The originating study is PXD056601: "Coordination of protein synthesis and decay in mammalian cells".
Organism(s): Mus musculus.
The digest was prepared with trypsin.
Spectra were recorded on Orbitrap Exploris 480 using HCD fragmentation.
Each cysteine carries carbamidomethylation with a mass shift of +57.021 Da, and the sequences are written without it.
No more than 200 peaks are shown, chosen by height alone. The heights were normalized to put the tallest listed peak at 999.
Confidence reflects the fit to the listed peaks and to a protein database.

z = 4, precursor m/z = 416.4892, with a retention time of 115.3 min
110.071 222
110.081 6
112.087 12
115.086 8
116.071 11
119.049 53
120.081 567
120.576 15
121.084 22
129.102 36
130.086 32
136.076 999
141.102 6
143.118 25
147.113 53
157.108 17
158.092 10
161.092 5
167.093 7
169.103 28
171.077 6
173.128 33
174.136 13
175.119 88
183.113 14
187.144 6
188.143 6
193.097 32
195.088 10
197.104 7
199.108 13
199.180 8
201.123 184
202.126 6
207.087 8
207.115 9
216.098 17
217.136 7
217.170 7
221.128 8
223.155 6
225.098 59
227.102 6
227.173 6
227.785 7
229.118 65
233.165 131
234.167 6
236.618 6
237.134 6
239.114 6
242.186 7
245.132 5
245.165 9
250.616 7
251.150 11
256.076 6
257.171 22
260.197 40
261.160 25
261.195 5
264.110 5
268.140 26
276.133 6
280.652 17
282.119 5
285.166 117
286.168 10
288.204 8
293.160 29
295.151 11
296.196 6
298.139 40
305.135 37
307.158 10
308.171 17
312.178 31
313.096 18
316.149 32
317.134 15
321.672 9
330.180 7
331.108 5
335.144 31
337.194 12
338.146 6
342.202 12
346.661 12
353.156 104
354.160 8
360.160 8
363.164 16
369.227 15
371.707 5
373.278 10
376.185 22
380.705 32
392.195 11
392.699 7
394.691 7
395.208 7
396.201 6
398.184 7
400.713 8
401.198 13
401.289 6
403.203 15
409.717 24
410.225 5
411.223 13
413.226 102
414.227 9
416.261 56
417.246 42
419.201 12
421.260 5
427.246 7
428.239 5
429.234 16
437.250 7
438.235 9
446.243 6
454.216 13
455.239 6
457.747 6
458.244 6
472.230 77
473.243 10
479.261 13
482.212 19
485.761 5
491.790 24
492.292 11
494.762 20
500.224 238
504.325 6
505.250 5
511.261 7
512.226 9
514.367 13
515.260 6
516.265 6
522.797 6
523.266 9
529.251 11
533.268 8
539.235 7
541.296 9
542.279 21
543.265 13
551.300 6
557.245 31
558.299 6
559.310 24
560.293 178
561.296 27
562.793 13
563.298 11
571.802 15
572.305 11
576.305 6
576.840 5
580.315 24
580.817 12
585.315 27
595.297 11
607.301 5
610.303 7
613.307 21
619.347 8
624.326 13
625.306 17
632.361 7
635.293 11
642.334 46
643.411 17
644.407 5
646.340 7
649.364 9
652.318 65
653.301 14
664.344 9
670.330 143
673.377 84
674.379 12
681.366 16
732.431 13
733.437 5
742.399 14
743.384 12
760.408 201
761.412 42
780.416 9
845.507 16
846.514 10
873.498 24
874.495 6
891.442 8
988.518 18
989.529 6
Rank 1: RQPEAVHLLDMILK
Confidence: probable
Calculated mass: 1661.9287 Da; Share of listed intensity explained: 14%; Bond coverage: 10 of 13; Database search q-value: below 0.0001; Source protein: MKIAA0225 protein (Nup205, Q6ZQG1); Protein positions: 90-103; Organism: Mus musculus; Order not fixed by the main ion series: R1-Q2, P3-E4, A5-V6
Annotated peaks:
imm H: 110.071
b2: 285.166
y1: 147.113
y2: 260.197
y1-H2O: 129.102
y1-NH3: 130.086
b2-NH3: 268.140
y8++: 491.790
b10++: 580.315
b7++: 409.717
a2: 257.171
b6: 681.366
y7: 845.507
b10-NH3++: 571.802
y6: 732.431
b7-NH3++: 401.198
imm R-NH3: 112.087
b10++ isotope: 580.817
b10-NH3++ isotope: 572.305
y8++ isotope: 492.292
b2 isotope: 286.168
y3: 373.278
y7 isotope: 846.514
b6-NH3: 664.344
y5: 619.347
b7-H2O++: 400.713
y2-H2O: 242.186
b4: 511.261
y11-H2O++: 632.361
y4: 504.325
b9++: 522.797
b8-NH3++: 457.747
y3++: 187.144
y10++: 576.840
y6 isotope: 733.437
Probably mixed in: FLDLSLFTHR, 3+, precursor 416.90. Ions: y1 175.119, b2 261.160, y2 312.178, b3 376.185, y3 413.226, y4 560.293, b5 576.305, y5 673.377, y6 760.408, y7 873.498, y8 988.518